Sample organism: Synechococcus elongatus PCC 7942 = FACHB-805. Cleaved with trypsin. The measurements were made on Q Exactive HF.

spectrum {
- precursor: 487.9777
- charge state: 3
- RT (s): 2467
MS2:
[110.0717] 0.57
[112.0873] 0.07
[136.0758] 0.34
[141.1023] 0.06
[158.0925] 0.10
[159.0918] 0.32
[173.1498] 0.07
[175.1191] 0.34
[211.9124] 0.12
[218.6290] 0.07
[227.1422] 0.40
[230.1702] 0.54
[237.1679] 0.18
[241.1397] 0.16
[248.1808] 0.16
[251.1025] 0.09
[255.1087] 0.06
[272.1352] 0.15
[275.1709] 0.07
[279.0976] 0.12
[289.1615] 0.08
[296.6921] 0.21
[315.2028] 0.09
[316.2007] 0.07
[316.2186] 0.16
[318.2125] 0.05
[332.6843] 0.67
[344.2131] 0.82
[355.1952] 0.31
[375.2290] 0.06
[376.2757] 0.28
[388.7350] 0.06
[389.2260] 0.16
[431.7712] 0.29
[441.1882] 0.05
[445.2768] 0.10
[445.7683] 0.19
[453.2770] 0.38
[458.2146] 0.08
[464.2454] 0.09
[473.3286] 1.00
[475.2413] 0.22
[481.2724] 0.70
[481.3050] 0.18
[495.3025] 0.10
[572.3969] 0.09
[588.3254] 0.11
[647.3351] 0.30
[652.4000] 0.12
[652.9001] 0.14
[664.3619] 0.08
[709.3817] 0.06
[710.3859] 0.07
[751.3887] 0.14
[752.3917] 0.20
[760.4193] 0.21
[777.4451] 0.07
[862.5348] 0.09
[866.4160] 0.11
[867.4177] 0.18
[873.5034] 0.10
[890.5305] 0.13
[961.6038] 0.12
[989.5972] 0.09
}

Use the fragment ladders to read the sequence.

Precursor m/z 487.9777, charge 3+, neutral mass 1460.911 Da.

y-ion series, C-terminus onward, starting at 19.018 (water plus a proton):
y1 376.2757: +357.2579 = K(+229.16)
y2 473.3286: +97.0529 = P
y3 572.3969: +99.0683 = V
Remaining mass between the last y ion and MH+: 889.52 = unidentified residues

We read the b series from the N-terminus, starting from a proton (1.007):
b 664.3619: +663.3546 = unidentified residues
b 777.4451: +113.0832 = L/I
b 890.5305: +113.0854 = L/I
b 989.5972: +99.0667 = V
The last b ion falls 454.31 short of MH+ minus water, which corresponds to a gap (could be K(+229.16) + P, in either order)

Result: <gap 663.3546>LLVPK(tmt), incomplete where a mass is shown. Any L could be I.

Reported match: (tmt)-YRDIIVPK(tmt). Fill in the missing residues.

663.3546 = (tmt)-YRD (calculated 663.354)
The whole peptide comes to 1460.912 Da, against 1460.911 measured.

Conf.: very strong
Identified fragments: y1+ at 376.2757, y2+ at 473.3286, y2++ at 237.1679, y3+ at 572.3969, b2++ at 275.1709, b3+ at 664.3619, b3++ at 332.6843, b4+ at 777.4451, b4++ at 389.2260, b5+ at 890.5305, b5++ at 445.7683, b6+ at 989.5972, b6++ at 495.3025, b3-NH3+ at 647.3351, b4-NH3+ at 760.4193, b5-NH3+ at 873.5034, a5+ at 862.5348, a6+ at 961.6038, imm R-NH3 at 112.0873, imm Y at 136.0758, whole tag at 230.1702
Probably co-isolated: (tmt)-QVDHYLHYR [z=3] - y1+ at 175.1191, y3+ at 475.2413, y4+ at 588.3254, b4+ at 709.3817, y5+ at 751.3887